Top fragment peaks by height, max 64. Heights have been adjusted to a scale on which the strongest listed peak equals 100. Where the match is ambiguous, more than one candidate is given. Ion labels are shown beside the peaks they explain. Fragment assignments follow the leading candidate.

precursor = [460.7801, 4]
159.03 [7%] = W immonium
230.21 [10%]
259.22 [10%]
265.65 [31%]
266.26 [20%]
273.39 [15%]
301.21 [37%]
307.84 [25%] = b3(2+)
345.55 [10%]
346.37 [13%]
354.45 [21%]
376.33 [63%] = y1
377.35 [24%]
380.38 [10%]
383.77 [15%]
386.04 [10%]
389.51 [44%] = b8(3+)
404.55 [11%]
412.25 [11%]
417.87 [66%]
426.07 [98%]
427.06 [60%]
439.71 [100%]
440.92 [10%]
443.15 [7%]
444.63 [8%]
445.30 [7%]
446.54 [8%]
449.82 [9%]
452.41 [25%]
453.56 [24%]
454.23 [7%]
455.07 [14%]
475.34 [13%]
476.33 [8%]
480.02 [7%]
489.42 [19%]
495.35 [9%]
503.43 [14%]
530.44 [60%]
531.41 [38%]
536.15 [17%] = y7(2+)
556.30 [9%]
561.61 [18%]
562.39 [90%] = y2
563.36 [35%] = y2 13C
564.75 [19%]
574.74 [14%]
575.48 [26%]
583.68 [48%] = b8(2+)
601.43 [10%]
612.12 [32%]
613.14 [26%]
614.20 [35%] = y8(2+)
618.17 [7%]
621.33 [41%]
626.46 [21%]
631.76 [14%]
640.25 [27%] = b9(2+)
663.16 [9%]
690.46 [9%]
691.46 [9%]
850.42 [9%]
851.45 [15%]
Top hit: (tmt)-RLDRPPSNIWK(tmt) [good, 95%]
PTMs: a TMT 6/10/11-plex tag on the N-terminus and a TMT 6/10/11-plex tag on K11
Formula: C78[13C]8H140N22[15N]2O20
Mass error: +1.5 ppm
Explained intensity: 25%
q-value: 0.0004
Protein: Chromodomain-helicase-DNA-binding protein 9 (CHD9, Q3L8U1)
Residues: 836-846
Taxon: Homo sapiens
Neutral mass: 1839.091 Da
Stretches of unproven order: R1-D3, P5-N8

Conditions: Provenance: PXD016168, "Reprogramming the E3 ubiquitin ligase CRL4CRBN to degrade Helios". This one is from Homo sapiens. Recorded for this sample: run type: fraction series; strain: Jurkat; material: cells; health: T-cell acute lymphoblastic leukemia cell line; time: 4 hours; tmt channels: vehicle (DMSO) x3, ALV1 1 µM, ALV2 1 µM; fraction: 8. Proteolytic enzyme: trypsin. Which instrument and fragmentation? Orbitrap Fusion Lumos and CID. Fragment m/z values are accurate only to about 0.5.